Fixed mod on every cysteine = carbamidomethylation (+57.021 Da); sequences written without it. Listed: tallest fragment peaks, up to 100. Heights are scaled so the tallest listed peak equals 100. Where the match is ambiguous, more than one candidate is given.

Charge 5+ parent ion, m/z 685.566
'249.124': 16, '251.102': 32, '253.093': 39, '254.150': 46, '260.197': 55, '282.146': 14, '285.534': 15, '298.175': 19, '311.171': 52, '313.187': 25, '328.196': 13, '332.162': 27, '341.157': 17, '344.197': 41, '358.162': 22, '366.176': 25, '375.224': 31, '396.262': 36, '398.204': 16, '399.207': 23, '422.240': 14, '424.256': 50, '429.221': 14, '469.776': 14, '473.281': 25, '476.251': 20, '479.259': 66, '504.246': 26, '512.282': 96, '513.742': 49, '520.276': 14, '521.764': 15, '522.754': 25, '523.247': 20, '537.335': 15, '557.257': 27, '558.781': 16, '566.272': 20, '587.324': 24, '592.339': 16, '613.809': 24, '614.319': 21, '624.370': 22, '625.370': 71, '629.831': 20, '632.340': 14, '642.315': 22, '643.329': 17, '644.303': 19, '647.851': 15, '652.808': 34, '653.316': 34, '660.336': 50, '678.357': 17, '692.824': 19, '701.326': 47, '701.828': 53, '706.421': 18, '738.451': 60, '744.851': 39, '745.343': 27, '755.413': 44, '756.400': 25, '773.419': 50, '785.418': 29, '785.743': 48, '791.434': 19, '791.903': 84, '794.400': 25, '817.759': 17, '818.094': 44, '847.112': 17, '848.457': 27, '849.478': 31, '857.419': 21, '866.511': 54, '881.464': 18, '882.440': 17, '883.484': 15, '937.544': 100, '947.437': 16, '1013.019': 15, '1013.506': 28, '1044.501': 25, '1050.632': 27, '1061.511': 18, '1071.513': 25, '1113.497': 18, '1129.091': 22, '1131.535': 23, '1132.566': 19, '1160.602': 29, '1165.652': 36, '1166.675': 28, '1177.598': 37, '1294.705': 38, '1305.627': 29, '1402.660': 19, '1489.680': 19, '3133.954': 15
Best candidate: YSVPGVGLISPPPHHDIYSIEDLAQLIHDLK
Certainty: very strong
Mods: none; Calculated mass: 3422.7874 Da; Intensity explained: 46%; Cleavages seen: 17 of 30; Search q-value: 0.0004; Protein's organism: Cupriavidus metallidurans; Precursor neutral mass: 3422.794 Da
Assignments:
937.544 y8
512.282 y4
625.370 y5
479.259 int. LIHD
738.451 y6
260.197 y2
866.511 y7
311.171 int. PGVG
424.256 int. PGVGL
773.419 b8
660.336 b7
254.150 int. VPG
818.094 y21 3+ isotope
755.413 b8-H2O
1294.705 y11
1177.598 y20 2+
1165.652 y10
251.102 b2
849.478 y7-NH3
375.224 y3
785.418 y20 3+
1050.632 y9
332.162 b3-H2O
504.246 b5
313.187 y5 2+
366.176 int. HDI
358.162 int. IED
1129.091 y19 2+
476.251 a5
298.175 int. ISP
817.759 y21 3+
647.851 y11 2+
282.146 int. SPP
632.340 a7

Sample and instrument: Sample origin: Cupriavidus metallidurans CH34. Conditions of this sample: medium: Tris-buffered mineral salt medium with sodium gluconate. Digestion was done with trypsin. Spectra from Orbitrap Exploris 480, fragmentation method HCD.